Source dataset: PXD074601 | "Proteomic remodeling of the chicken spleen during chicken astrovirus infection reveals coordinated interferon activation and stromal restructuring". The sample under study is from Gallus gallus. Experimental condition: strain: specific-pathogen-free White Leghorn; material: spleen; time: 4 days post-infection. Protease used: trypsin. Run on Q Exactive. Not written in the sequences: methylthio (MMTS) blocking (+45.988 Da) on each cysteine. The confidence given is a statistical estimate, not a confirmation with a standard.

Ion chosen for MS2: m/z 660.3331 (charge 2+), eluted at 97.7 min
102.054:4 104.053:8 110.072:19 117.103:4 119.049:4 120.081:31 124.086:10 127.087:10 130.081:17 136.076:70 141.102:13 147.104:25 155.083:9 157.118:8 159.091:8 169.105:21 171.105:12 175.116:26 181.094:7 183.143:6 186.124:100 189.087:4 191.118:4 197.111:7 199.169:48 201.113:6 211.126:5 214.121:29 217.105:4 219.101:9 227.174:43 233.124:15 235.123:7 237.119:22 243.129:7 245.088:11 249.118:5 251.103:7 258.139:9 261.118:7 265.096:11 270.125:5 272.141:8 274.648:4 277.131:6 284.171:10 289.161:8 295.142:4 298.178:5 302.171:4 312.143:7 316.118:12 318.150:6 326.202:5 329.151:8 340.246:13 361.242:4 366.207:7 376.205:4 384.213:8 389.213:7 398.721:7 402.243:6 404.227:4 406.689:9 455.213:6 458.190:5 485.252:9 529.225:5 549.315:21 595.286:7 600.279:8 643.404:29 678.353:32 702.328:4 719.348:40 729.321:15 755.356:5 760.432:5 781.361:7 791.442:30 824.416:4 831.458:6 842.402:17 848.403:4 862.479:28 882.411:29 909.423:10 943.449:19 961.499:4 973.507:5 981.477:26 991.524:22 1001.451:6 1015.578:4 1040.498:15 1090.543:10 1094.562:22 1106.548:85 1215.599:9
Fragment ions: 102.054 imm E, 120.081 imm F, 175.116 y1, 186.124 a2, 214.121 b2, 272.141 y2-17, 289.161 y2, 329.151 b3, 402.243 y3, 458.190 b4, 529.225 b5, 549.315 y4, 678.353 y5, 791.442 y6, 862.479 y7, 973.507 y8-18, 991.524 y8, 1106.548 y9
Best candidate: NVDEAIEFINR, 99%
Modifications: none | Mass error: -0.1 ppm | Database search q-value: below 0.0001 | Neutral mass: 1318.652 Da
Likely interfering peptide: TSIAIDTIINQK, charge 2, m/z 658.87; its peaks: 189.087 b2, 302.171 b3, 389.213 y3, 831.458 y7, 1015.578 y9